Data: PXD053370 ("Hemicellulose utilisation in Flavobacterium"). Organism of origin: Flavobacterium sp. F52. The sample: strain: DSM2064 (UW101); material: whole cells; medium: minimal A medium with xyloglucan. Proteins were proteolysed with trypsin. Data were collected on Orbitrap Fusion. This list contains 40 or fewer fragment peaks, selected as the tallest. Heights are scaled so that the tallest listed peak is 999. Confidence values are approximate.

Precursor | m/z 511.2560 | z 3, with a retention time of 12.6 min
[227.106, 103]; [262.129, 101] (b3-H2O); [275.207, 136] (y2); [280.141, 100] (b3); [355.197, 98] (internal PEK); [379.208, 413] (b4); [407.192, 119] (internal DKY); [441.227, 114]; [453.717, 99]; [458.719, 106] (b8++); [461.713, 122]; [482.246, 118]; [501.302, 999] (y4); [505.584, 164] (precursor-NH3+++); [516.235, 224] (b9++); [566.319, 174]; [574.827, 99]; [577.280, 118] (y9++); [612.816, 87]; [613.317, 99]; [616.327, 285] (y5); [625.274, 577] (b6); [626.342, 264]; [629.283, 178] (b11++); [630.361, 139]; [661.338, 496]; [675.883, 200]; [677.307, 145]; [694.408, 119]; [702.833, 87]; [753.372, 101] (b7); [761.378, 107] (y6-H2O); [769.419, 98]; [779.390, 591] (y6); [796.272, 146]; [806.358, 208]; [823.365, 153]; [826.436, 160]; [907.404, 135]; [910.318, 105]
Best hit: HAAVMDKYDPEKK
Confidence in the match: firm, 99%
Competing matches: none in contention
Modified residues: none
Calculated mass: 1530.7501 Da
Mass error: -2.5 ppm
Bond coverage: 7 of 12
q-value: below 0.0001
Observed mass: 1530.746 Da
Order not fixed by the main ion series: H1-A3, M5-D6, P10-E11